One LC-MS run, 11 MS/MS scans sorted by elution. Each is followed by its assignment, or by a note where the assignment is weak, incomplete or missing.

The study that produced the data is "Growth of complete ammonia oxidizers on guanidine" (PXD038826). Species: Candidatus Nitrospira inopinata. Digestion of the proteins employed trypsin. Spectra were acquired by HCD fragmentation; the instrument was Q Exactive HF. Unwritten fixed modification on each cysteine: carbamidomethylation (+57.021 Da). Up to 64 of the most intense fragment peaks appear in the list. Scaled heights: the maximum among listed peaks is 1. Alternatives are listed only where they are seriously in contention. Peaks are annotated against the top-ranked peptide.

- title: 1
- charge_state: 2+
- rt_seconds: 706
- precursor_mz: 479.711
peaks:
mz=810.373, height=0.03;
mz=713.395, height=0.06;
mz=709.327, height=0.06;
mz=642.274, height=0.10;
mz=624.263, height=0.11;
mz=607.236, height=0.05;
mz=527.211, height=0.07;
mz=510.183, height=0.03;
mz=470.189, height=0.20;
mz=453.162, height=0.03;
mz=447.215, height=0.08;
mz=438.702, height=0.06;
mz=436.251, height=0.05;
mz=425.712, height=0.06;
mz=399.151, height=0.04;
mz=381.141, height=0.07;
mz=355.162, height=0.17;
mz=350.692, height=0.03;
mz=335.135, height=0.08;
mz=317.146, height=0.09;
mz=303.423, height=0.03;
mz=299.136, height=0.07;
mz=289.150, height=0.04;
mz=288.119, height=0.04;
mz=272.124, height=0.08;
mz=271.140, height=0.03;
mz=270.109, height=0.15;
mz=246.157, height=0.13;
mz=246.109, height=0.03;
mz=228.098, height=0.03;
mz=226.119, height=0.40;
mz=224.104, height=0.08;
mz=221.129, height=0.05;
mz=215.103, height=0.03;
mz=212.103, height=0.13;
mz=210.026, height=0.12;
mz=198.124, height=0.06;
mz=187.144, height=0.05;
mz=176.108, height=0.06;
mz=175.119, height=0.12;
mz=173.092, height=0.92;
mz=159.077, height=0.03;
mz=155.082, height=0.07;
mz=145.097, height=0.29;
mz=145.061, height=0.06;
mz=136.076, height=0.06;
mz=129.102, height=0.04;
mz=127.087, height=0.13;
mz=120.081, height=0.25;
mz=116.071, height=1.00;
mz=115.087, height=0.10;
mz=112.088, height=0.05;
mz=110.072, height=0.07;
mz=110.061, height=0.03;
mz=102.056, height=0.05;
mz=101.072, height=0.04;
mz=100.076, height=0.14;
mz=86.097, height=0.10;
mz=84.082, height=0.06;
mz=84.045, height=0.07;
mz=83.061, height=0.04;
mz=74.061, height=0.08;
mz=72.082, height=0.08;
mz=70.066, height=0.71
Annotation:
70.07 → P immonium
74.06 → T immonium
84.05 → E-H2O immonium
101.07 → Q immonium
102.06 → E immonium
116.07 → y1
145.06 → GS internal
145.10 → a2
155.08 → b2-H2O
159.08 → TG internal
173.09 → b2
198.12 → PQ-CO internal
212.10 → b3-H2O
226.12 → PQ internal
228.10 → TGS-H2O internal
246.11 → TGS internal
270.11 → y3-H2O
288.12 → y3
289.15 → a4
299.14 → b4-H2O
317.15 → b4
355.16 → PQE internal
399.15 → y4-H2O
470.19 → PQED internal
527.21 → y5-H2O
624.26 → y6-H2O
642.27 → y6
Likeliest peptide: ATGSPQEDGP
Posterior probability: 60%
Close rivals: none of these (40%)

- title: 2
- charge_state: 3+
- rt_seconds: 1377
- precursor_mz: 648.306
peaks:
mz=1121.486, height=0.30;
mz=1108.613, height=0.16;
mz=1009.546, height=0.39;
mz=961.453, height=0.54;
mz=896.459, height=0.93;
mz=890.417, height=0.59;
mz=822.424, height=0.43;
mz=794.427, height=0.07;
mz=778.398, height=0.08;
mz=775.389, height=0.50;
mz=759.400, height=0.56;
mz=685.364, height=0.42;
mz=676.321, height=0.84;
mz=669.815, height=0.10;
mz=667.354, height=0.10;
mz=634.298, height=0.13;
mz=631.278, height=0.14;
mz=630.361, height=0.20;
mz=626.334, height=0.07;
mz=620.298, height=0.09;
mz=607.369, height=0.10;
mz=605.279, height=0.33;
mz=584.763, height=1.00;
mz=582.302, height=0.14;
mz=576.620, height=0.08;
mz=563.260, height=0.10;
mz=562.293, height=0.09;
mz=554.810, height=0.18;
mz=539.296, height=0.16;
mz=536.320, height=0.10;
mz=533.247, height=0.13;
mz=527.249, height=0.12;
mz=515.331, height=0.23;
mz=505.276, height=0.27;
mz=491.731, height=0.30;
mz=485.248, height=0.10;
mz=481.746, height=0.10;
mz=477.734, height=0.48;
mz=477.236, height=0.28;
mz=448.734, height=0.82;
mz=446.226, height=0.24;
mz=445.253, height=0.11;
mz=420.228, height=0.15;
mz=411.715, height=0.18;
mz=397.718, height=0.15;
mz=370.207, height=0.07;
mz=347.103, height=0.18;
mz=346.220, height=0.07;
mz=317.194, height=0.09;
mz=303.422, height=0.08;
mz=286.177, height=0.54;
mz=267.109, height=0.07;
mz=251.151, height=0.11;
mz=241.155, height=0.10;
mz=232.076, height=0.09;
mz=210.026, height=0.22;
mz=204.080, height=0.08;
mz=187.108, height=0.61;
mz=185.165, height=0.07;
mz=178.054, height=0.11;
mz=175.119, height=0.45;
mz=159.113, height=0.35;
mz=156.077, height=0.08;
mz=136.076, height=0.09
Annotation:
175.12 → y1
204.08 → CA-CO internal
232.08 → CA internal
317.19 → y3
347.10 → CAD internal
411.72 → b7++
445.25 → y4
485.25 → b4
491.73 → b8++
527.25 → b9++
576.62 → y15+++
584.76 → b10++
605.28 → y5
634.30 → b11++
667.35 → b6-H2O
669.82 → b12++
676.32 → y6
685.36 → b6
775.39 → y7
794.43 → a7
822.42 → b7
890.42 → y8
961.45 → y9
1121.49 → y10
Likeliest peptide: (carb)-GDLRVTHCADVACQAAR
Posterior probability: 85%
Close rivals: none of these (15%)
Molecular formula: C76H127N29O27S2
Bond coverage: 12 of 16

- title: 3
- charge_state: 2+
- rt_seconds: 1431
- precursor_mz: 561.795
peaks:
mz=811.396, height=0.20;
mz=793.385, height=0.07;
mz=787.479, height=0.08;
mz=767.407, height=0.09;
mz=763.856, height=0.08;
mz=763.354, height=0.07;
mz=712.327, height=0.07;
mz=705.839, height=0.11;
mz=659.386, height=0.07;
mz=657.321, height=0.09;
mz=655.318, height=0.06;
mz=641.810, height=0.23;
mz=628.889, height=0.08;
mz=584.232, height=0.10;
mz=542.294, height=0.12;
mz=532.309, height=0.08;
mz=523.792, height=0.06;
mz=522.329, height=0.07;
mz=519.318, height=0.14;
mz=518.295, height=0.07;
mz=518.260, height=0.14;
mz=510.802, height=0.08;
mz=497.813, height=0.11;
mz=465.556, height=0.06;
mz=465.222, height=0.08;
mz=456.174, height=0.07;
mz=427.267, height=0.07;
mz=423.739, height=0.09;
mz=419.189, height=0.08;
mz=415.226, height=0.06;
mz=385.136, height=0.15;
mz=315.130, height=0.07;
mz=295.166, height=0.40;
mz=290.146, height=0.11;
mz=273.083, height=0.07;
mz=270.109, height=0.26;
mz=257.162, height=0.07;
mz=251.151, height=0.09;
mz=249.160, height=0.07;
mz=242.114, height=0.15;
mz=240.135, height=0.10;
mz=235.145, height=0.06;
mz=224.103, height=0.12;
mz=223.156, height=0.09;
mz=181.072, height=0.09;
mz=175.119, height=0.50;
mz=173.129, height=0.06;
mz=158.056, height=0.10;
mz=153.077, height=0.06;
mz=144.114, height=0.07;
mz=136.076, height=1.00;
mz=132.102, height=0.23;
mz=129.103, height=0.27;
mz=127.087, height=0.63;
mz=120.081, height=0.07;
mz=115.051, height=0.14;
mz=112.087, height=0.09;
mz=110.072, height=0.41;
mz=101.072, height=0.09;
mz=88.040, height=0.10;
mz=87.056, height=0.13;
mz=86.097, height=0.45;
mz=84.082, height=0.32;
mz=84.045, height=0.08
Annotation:
84.05 → Q-NH3 immonium
84.08 → K-NH3 immonium
86.10 → L/I immonium
88.04 → D immonium
101.07 → Q immonium
132.10 → y1
136.08 → Y immonium
144.11 → a1
270.11 → b2-NH3
295.17 → y2
315.13 → DAQ internal
385.14 → b3-NH3
427.27 → AQKV internal
456.17 → b4-NH3
522.33 → y4
584.23 → b5-NH3
712.33 → b6-NH3
811.40 → b7-NH3
Likeliest peptide: K(carb)DDAQKVYL
Posterior probability: 25%
Close rivals: (carb)-KDDAQKVYL (5%); none of these (70%)

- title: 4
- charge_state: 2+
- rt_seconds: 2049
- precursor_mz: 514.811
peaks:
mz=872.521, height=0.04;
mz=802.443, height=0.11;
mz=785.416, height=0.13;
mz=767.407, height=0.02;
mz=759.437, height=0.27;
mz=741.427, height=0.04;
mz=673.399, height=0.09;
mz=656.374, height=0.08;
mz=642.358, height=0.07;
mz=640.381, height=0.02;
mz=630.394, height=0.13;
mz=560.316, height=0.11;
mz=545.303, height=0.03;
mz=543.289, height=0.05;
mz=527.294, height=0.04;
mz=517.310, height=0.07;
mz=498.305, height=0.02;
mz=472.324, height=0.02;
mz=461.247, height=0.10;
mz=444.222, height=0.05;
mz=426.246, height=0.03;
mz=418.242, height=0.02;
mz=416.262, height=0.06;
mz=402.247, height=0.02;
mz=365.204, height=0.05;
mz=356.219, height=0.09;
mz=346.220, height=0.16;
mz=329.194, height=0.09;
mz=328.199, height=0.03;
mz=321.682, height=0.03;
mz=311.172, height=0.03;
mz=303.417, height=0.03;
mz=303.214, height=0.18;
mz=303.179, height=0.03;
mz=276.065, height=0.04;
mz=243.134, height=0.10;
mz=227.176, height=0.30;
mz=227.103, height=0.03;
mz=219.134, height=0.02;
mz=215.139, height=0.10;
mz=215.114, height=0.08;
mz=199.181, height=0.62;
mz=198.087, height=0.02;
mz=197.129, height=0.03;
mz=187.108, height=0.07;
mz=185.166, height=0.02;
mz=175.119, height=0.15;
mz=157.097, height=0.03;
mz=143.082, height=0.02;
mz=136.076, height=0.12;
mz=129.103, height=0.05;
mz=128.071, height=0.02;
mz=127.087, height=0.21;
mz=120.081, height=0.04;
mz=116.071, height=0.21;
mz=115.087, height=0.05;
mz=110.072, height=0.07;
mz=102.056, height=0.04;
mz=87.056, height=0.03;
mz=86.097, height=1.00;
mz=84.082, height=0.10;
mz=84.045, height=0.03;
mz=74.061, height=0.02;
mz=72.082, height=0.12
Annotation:
72.08 → V immonium
84.05 → E-H2O immonium
86.10 → L/I immonium
102.06 → E immonium
175.12 → y1
199.18 → a2
215.14 → LE-CO internal
227.18 → b2
243.13 → LE internal
328.20 → y5-H2O++
329.19 → y2-NH3
346.22 → y2
356.22 → b3
444.22 → y3-NH3
461.25 → y3
543.29 → y4-NH3
560.32 → y4
656.37 → y5-NH3
673.40 → y5
785.42 → y6-NH3
802.44 → y6
Likeliest peptide: LLELVDK(carb)R
Posterior probability: 90%
Molecular formula: C45H81N13O14
Bond coverage: 6 of 7

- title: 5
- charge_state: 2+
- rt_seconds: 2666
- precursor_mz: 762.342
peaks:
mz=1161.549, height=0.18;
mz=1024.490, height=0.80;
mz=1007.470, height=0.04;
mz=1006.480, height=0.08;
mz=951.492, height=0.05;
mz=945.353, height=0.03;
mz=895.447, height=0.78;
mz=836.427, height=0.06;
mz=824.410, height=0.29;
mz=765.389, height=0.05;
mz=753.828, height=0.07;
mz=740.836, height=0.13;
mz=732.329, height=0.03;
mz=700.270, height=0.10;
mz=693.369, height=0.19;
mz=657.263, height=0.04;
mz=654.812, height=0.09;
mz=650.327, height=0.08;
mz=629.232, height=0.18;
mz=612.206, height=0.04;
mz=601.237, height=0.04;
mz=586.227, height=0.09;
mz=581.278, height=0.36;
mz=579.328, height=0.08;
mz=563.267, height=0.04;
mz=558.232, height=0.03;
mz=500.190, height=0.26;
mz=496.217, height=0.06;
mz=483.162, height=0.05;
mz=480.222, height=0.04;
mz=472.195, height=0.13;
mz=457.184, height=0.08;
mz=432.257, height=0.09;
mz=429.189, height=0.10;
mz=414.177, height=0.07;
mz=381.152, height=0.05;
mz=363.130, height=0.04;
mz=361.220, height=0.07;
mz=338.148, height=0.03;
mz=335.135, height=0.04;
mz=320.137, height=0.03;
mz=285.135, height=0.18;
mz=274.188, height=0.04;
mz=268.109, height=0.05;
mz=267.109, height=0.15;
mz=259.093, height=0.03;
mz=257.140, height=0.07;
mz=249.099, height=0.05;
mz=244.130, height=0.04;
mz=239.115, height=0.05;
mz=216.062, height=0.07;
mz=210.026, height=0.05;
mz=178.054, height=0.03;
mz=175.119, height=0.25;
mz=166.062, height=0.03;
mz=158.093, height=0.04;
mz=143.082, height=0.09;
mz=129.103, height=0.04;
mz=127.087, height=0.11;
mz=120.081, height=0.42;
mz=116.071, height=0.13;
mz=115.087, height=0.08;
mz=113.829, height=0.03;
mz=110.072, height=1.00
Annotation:
110.07 → H immonium
120.08 → F immonium
158.09 → y1-NH3
175.12 → y1
216.06 → b2
239.12 → HE-CO internal
249.10 → HE-H2O internal
257.14 → FH-CO internal
267.11 → HE internal
274.19 → y2
285.14 → FH internal
320.14 → HEA-H2O internal
335.14 → a3
338.15 → HEA internal
361.22 → y3
363.13 → b3
414.18 → FHE internal
432.26 → y4
472.20 → a4
500.19 → b4
579.33 → y5
581.28 → y10++
601.24 → a5
629.23 → b5
654.81 → y11++
693.37 → y6
700.27 → b6
753.83 → precursor-NH3++
824.41 → y7
895.45 → y8
945.35 → b8
1006.48 → y9-H2O
1007.47 → y9-NH3
1024.49 → y9
1161.55 → y10
Likeliest peptide: (carb)-GDFHEAMNFASVR
Posterior probability: 85%
Close rivals: none of these (15%)
Molecular formula: C65H94N20O21S
Bond coverage: 11 of 12

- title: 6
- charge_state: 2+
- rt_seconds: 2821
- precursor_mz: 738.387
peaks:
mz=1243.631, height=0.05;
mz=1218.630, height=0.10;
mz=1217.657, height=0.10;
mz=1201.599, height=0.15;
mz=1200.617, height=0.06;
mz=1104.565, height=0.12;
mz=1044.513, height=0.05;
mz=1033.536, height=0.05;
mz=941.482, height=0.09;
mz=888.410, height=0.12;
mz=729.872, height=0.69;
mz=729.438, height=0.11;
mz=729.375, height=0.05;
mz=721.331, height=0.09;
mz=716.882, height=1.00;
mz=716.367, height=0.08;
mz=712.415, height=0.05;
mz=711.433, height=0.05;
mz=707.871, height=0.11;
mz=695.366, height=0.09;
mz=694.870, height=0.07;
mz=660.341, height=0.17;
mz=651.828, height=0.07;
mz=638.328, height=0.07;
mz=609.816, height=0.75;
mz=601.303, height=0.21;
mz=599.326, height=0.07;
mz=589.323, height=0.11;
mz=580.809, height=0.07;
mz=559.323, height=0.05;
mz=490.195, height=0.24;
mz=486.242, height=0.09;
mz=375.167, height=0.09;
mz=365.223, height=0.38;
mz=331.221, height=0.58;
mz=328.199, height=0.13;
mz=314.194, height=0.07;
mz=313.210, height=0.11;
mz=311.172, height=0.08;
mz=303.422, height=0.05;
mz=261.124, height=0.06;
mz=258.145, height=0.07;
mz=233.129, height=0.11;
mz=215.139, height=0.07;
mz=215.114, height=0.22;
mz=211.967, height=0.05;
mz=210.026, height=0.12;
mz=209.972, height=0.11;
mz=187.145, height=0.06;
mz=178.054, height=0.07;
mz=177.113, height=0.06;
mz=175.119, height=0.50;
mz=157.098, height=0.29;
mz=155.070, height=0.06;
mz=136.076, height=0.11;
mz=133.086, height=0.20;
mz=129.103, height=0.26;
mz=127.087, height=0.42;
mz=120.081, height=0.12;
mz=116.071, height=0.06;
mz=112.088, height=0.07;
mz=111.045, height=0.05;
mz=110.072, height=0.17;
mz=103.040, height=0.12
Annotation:
112.09 → R-NH3 immonium
129.10 → a1
136.08 → Y immonium
157.10 → b1
175.12 → y1
233.13 → PY-CO internal
258.15 → b2
261.12 → PY internal
313.21 → y2-H2O
314.19 → y2-NH3
331.22 → y2
365.22 → y6++
375.17 → PYN internal
486.24 → y4-NH3
490.20 → PYND internal
599.33 → y5-NH3
601.30 → y10-NH3++
609.82 → y10++
651.83 → y11-NH3++
660.34 → y11++
711.43 → y6-H2O
712.42 → y6-NH3
716.37 → PYNDLL internal
729.38 → precursor-H2O++
729.44 → y6
729.87 → precursor-NH3++
941.48 → y8-NH3
1200.62 → y10-H2O
1201.60 → y10-NH3
1218.63 → y10
Likeliest peptide: (carb)-LTPYNDLLGDRR
Posterior probability: 40%
Close rivals: none of these (60%)

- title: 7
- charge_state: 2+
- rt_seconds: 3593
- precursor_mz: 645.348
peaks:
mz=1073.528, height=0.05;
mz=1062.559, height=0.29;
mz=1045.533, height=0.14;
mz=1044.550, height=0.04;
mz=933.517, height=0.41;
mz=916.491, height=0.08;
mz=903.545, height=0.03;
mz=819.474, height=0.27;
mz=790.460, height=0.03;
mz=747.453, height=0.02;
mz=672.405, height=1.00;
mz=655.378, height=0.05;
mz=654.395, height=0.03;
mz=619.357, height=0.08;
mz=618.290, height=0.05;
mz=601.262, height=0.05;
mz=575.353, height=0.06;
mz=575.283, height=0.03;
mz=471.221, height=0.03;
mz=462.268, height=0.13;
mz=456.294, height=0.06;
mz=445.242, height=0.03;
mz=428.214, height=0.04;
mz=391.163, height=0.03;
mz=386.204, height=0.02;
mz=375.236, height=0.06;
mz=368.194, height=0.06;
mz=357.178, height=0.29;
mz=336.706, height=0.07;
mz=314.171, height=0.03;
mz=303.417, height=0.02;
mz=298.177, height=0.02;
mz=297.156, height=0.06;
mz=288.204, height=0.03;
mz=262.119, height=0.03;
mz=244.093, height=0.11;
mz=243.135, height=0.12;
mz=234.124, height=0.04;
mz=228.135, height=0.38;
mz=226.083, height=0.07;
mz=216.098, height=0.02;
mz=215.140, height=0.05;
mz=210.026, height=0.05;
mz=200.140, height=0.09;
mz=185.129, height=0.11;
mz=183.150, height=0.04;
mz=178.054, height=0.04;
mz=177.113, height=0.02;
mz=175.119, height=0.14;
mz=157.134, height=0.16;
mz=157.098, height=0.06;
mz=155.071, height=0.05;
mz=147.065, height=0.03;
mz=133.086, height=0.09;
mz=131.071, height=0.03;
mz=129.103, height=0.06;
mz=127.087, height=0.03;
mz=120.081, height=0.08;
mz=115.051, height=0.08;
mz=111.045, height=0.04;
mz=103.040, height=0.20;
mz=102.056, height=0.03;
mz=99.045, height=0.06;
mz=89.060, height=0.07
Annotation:
102.06 → E immonium
115.05 → b1
120.08 → F immonium
175.12 → y1
200.14 → a2
215.14 → IE-CO internal
216.10 → EN-CO internal
226.08 → EN-H2O internal
228.14 → b2
234.12 → NF-CO internal
243.14 → IE internal
244.09 → EN internal
262.12 → NF internal
288.20 → y2
298.18 → PIS internal
336.71 → y6++
357.18 → b3
375.24 → y3
391.16 → ENF internal
445.24 → y4-NH3
462.27 → y4
471.22 → b4
575.35 → y5
601.26 → b5-NH3
618.29 → b5
654.40 → y6-H2O
655.38 → y6-NH3
672.41 → y6
819.47 → y7
916.49 → y8-NH3
933.52 → y8
1044.55 → y9-H2O
1045.53 → y9-NH3
1062.56 → y9
Likeliest peptide: (carb)-AIENFPISSLR
Posterior probability: 85%
Close rivals: none of these (15%)
Molecular formula: C57H92N16O18
Bond coverage: 10 of 10

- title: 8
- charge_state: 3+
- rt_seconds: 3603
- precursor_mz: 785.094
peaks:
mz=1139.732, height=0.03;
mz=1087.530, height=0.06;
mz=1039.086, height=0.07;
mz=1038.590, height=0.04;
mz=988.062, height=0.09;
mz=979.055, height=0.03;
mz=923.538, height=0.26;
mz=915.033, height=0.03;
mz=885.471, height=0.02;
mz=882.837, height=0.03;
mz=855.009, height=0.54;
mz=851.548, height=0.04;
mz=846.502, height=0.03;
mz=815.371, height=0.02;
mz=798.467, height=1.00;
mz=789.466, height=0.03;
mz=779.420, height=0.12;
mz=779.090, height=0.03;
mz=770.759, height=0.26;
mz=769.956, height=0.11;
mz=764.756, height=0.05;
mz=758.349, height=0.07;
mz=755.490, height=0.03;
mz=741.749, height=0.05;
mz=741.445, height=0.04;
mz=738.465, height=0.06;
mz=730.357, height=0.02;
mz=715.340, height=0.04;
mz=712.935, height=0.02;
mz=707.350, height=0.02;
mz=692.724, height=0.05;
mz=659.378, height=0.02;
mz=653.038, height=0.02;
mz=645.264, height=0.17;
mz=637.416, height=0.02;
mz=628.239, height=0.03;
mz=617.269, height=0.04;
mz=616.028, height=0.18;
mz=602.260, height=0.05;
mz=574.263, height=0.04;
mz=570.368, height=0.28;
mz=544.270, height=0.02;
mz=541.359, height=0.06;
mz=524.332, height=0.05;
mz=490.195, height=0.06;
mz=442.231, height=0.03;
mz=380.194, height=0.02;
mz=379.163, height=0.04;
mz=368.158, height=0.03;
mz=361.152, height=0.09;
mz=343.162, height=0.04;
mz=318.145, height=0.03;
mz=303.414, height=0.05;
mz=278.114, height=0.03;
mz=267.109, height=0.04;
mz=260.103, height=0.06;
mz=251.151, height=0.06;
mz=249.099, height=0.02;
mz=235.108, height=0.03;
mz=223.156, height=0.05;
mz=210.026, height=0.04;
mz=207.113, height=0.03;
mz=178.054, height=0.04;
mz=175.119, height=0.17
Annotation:
175.12 → y1
223.16 → HL-CO internal
249.10 → EH-H2O internal
251.15 → HL internal
260.10 → b2-H2O
267.11 → EH internal
278.11 → b2
343.16 → GGLD internal
361.15 → b3-H2O
368.16 → TEH internal
379.16 → b3
380.19 → EHL internal
490.20 → b4-H2O
524.33 → y4-NH3
541.36 → y4
570.37 → y10++
617.27 → a5
637.42 → y5-NH3
645.26 → b5
692.72 → y20+++
712.94 → y13++
730.36 → a6
738.47 → y6-NH3
741.45 → y14++
741.75 → y21+++
755.49 → y6
758.35 → b6
769.96 → y15++
779.09 → precursor-H2O+++
779.42 → precursor-NH3+++
789.47 → y16-H2O++
798.47 → y16++
815.37 → b7
846.50 → y17-NH3++
851.55 → y7-NH3
855.01 → y17++
915.03 → y18-NH3++
923.54 → y18++
979.06 → y19-H2O++
988.06 → y19++
1038.59 → y20++
1039.09 → y20++ 13C
1139.73 → y10
Likeliest peptide: (carb)-SFTEHLGGGGLDASLLTLPLRR
Posterior probability: 90%
Molecular formula: C103H169N31O32
Bond coverage: 13 of 21

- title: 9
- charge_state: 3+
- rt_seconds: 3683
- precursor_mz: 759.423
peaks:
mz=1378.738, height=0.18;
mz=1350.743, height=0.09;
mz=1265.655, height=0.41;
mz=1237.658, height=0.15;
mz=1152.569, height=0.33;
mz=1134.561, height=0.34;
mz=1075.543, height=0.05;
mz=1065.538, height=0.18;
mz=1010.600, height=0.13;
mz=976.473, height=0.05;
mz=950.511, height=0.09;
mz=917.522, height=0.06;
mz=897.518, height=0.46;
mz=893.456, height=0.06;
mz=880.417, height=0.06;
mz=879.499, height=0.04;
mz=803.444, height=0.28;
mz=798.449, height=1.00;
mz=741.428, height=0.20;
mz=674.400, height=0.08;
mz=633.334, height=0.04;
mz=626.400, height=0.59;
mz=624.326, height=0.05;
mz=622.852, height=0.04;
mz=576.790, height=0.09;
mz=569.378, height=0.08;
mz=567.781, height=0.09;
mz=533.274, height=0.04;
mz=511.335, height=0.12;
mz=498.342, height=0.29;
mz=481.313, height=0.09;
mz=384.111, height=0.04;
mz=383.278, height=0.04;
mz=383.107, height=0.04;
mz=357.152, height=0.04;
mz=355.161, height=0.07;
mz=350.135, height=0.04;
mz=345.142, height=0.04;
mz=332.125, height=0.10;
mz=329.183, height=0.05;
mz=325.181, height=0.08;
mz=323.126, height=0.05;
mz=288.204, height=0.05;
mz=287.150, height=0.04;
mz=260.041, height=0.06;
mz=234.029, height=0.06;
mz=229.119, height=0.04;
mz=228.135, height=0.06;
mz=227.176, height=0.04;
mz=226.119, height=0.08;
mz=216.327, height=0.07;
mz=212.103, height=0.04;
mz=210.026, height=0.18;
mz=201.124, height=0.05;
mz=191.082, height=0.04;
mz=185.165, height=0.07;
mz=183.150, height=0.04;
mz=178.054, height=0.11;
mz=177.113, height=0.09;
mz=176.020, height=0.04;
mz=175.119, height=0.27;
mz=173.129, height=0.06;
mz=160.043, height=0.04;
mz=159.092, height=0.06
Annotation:
173.13 → SL-CO internal
175.12 → y1
201.12 → SL internal
226.12 → GAP internal
227.18 → LL internal
288.20 → y2
332.13 → FDS-H2O internal
350.14 → FDS internal
383.28 → b3
481.31 → y4-NH3
498.34 → y4
511.34 → b4
533.27 → b8++
567.78 → b9-H2O++
569.38 → y5
576.79 → b9++
624.33 → b10-H2O++
626.40 → y6
633.33 → b10++
674.40 → b5
741.43 → y7
798.45 → y8
803.44 → b6
879.50 → y9-H2O
897.52 → y9
950.51 → b7
1010.60 → y10
1065.54 → b8
1134.56 → b9-H2O
1152.57 → b9
1237.66 → a10
1265.66 → b10
1350.74 → a11
1378.74 → b11
Likeliest peptide: RLLQYEFDSLLVGDGAPILR picked at isotope +1
Posterior probability: 99%
Molecular formula: C104H167N27O30
Bond coverage: 16 of 19

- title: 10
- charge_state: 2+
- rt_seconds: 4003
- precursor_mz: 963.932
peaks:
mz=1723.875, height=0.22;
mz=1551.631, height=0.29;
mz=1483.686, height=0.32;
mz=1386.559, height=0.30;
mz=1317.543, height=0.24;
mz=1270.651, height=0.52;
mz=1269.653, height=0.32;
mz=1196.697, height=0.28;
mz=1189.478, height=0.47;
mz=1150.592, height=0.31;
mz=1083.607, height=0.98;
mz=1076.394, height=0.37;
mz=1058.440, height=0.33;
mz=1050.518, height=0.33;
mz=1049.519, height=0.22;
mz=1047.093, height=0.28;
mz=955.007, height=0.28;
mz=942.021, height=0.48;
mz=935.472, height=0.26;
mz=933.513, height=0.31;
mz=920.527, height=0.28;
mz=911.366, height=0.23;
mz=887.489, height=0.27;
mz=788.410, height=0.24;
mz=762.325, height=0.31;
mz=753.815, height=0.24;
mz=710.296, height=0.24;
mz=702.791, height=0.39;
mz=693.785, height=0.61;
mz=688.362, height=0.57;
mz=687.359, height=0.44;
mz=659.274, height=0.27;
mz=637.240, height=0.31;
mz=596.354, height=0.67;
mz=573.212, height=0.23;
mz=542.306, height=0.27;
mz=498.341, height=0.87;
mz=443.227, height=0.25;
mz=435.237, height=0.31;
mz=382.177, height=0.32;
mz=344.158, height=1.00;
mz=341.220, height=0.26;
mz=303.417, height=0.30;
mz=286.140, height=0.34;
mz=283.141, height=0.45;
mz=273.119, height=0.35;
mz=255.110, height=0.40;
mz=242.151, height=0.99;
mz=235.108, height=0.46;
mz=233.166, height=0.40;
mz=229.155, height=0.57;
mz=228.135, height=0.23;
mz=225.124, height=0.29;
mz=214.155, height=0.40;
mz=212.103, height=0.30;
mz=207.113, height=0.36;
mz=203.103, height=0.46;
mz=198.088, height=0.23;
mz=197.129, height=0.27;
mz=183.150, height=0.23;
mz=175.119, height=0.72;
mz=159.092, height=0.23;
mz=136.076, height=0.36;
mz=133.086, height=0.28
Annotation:
214.16 → a2
225.12 → b2-NH3
229.16 → y2
242.15 → b2
382.18 → SFF internal
659.27 → b10++
693.79 → b11-H2O++
702.79 → b11++
911.37 → b7
1058.44 → b8
1189.48 → b9
1317.54 → b10
1386.56 → b11-H2O
1551.63 → b12
Likeliest peptide: LQCDQHEFMQSFFLP
Posterior probability: 99%
Molecular formula: C87H123N21O25S2
Bond coverage: 8 of 14

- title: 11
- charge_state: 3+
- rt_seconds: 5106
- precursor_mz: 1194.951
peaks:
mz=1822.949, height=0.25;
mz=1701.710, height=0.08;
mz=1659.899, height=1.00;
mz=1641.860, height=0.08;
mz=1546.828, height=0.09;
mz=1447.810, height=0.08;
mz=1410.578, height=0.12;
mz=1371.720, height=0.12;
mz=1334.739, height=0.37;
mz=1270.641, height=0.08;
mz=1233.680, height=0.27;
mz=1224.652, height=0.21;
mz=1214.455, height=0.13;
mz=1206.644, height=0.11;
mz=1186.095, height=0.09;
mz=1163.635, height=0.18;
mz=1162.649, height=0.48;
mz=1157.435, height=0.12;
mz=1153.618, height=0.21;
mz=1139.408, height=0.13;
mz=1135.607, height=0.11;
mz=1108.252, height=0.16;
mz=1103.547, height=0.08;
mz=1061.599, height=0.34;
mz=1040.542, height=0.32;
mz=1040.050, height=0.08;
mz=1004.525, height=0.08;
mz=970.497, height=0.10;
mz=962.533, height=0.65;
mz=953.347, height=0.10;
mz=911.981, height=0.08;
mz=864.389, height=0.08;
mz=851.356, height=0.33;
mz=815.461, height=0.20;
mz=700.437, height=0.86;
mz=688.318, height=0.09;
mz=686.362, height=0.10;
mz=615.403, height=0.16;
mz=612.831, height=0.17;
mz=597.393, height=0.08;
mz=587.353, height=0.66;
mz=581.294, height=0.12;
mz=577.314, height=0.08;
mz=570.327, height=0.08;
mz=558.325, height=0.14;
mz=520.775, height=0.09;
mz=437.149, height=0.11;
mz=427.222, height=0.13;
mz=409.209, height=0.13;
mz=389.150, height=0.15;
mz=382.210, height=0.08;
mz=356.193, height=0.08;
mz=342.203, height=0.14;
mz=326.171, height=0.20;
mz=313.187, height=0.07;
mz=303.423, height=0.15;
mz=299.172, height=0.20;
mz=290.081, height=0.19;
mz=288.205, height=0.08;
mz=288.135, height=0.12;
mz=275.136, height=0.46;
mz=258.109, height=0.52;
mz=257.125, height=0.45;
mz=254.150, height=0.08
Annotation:
288.21 → y2
290.08 → CE internal
299.17 → NAI internal
326.17 → PDL internal
342.20 → b3
389.15 → CEV internal
427.22 → PDLT internal
437.15 → FCE internal
570.33 → y5-NH3
587.35 → y5
700.44 → y6
815.46 → y7
911.98 → y16++
962.53 → y8
1040.54 → b12
1061.60 → y9
1135.61 → b13-H2O
1153.62 → b13
1162.65 → y10
1206.64 → b14-H2O
1224.65 → b14
1233.68 → y11
1334.74 → y12
1371.72 → b15
1447.81 → y13
1641.86 → y15-H2O
1659.90 → y15
1822.95 → y16
Likeliest peptide: LLDLGGGAGTNAIAFCEVYPDLTATVFDLPTTLR picked at isotope +1
Posterior probability: 99%
Molecular formula: C161H253N39O51S
Bond coverage: 17 of 33